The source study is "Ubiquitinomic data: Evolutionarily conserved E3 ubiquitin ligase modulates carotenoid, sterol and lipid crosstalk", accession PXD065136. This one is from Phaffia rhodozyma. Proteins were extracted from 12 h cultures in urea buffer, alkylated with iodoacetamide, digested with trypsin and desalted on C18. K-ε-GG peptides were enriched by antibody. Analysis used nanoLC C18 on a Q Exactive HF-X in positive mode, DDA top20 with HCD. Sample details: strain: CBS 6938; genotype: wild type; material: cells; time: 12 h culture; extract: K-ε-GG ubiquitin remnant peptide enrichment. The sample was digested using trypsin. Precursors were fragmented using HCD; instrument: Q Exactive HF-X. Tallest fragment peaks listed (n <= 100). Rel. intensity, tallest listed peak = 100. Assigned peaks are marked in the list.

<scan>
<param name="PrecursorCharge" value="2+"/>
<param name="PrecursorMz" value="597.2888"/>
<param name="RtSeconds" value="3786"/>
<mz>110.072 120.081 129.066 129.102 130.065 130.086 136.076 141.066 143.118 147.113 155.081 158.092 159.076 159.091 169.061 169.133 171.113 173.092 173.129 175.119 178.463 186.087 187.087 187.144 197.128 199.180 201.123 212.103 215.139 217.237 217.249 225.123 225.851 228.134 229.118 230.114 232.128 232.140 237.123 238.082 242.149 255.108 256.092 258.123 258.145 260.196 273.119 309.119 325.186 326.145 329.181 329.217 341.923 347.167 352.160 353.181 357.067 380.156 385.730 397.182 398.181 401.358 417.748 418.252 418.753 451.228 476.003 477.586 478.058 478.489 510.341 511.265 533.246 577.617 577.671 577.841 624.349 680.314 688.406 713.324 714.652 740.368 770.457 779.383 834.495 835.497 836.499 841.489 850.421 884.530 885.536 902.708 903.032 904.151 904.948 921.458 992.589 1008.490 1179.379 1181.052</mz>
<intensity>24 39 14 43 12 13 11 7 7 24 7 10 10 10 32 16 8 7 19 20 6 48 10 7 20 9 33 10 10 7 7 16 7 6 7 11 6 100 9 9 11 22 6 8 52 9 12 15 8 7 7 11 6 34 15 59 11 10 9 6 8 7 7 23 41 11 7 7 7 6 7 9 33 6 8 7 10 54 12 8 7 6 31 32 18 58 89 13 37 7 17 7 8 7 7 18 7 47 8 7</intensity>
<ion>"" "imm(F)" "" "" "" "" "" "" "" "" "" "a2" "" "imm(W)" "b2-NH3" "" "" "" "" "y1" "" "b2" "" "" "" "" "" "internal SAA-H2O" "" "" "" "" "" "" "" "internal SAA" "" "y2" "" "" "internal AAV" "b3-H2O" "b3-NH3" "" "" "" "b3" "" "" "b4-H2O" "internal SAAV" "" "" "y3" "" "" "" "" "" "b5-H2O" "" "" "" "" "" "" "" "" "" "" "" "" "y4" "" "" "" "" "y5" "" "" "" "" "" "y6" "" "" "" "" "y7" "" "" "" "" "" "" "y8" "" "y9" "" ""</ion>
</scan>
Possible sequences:
1) GQSAAVFWN[Deamidated]GR - 99%
Modified residues: deamidation on N9
Calculated monoisotopic mass: 1192.5625 Da
Precursor mass error: +0.4 ppm
Matched intensity: 36%
Bonds covered: 9 of 10
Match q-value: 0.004
Organism: Phaffia rhodozyma
Precursor neutral mass: 1192.563 Da
Order not shown by the fragments: G1-Q2